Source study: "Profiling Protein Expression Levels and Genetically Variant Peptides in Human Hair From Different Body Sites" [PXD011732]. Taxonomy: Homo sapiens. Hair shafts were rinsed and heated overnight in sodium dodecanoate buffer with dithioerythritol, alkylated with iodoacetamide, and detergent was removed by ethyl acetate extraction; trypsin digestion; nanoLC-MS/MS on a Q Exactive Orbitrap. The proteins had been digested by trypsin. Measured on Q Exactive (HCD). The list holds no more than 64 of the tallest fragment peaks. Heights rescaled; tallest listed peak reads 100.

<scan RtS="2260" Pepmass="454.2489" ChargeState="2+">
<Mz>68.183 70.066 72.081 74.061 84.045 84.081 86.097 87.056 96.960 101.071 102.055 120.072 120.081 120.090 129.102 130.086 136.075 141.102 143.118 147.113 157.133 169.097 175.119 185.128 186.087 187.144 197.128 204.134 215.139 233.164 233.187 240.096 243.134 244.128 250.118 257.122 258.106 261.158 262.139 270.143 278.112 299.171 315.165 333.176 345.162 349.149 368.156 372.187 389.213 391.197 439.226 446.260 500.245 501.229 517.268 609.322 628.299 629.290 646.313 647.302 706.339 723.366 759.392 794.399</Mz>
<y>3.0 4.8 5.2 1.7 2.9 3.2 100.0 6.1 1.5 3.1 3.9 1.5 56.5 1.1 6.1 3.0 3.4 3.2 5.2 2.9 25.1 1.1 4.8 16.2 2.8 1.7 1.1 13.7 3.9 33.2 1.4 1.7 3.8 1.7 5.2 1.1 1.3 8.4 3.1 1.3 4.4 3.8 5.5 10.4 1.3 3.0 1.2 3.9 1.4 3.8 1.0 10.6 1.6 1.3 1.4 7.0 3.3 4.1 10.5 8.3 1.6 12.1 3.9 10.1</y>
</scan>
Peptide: LANYLE(cam)K 0.75
Fragment matches: 147.113 is y1; 333.176 is y2; 446.260 is y3; 609.322 is y4; 723.366 is y5; 794.399 is y6; 185.128 is b2; 299.171 is b3; 129.102 is y1-H2O; 130.086 is y1-NH3; 315.165 is y2-H2O; 706.339 is y5-NH3; 157.133 is a2; 186.087 is AN internal; 250.118 is NY-CO internal; 278.112 is NY internal; 349.149 is ANY internal; 391.197 is NYL internal; 84.081 is immonium K-NH3; 86.097 is immonium L/I; 87.056 is immonium N; 136.075 is immonium Y